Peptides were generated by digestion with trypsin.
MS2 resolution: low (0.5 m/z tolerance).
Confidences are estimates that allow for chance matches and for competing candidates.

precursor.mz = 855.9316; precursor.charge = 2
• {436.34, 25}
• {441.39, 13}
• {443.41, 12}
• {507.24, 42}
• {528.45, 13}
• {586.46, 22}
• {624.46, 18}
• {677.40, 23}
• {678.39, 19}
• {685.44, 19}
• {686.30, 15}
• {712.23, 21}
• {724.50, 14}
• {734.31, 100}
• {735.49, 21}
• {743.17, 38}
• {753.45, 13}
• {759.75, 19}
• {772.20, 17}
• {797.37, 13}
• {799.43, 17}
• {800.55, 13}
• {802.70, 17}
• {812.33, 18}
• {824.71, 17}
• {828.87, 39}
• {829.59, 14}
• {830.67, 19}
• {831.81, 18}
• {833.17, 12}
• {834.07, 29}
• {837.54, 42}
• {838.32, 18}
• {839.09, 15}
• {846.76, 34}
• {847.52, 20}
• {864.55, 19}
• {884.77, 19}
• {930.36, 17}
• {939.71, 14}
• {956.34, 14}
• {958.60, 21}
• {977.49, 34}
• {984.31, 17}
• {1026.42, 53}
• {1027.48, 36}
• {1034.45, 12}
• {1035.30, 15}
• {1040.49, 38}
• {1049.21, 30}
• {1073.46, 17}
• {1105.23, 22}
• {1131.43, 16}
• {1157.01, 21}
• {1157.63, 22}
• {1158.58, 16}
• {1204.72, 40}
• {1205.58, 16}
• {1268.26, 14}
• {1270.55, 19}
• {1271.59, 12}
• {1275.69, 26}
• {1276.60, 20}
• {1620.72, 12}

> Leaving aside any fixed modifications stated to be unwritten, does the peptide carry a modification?
The answer is yes: oxidation on M14.

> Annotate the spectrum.
  436.34 y3
  507.24 y4
  677.40 y6
  734.31 y7
  1026.42 y9
  1157.63 y10
  1270.55 y11
  743.17 y13(2+)
  799.43 y14(2+)
  441.39 b4
  685.44 b6
  977.49 b8
  1034.45 b9
  1204.72 b11
  1275.69 b12
  1073.46 b10-H2O
  846.76 precursor-H2O(2+)
  735.49 y7 iso1
  1027.48 y9 iso1
  1158.58 y10 iso1
  1205.58 b11 iso1
  1271.59 y11 iso1
  1276.60 b12 iso1

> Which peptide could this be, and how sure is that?
LIVDLMYEGGIANM[+15.9949]R
Confidence: very high
Runners-up: none close

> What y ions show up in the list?
y3, y4, y6, y7, y9, y10, y11, y13 and y14.

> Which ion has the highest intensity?
m/z 734.31 is identified as y7, representing the last 7 residues (GGIANMR), charge 1+.

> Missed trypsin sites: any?
Count: 0.

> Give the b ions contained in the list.
b4, b6, b8, b9, b11 and b12.